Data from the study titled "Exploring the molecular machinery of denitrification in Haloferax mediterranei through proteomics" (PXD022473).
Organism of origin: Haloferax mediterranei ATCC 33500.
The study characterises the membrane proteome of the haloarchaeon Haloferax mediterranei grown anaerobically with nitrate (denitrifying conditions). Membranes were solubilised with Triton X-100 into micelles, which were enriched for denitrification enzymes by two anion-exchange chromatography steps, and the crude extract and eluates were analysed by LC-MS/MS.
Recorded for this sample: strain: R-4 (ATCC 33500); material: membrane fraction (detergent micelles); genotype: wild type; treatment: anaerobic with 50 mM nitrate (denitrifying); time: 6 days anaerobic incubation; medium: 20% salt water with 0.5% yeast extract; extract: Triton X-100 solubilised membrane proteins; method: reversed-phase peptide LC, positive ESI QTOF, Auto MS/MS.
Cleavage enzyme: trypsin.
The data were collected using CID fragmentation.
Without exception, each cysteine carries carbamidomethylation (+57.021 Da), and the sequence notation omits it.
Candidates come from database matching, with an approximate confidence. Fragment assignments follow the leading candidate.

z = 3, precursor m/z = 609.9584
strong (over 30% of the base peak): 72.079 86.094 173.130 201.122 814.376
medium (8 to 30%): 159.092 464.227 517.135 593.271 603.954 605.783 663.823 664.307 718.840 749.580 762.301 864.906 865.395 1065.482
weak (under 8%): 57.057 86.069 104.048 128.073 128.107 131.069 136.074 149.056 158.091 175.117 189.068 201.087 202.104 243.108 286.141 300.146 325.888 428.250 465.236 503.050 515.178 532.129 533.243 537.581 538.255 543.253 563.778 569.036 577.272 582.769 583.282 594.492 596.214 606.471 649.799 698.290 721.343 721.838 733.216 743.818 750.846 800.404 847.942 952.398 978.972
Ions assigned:
72.079 → imm V
86.094 → imm L/I
158.091 → y1-17
159.092 → imm W
173.130 → a2
175.117 → y1
189.068 → int. GM
201.087 → int. EA
201.122 → b2
464.227 → y4
543.253 → y14^3
563.778 → y10^2
593.271 → y5
603.954 → precursor-18^3
663.823 → y12^2
664.307 → y6
814.376 → y14^2
864.906 → y15^2
952.398 → b8
1065.482 → b9
Call: VTWDEALDLVAEGMTR, carrying a sodium ion in place of a proton (+21.982 Da) at an undetermined site - 90%
Source protein: Dimethyl sulfoxide reductase (dmsA, I3R6N6)
Position in protein: 143-158
Taxon: Haloferax mediterranei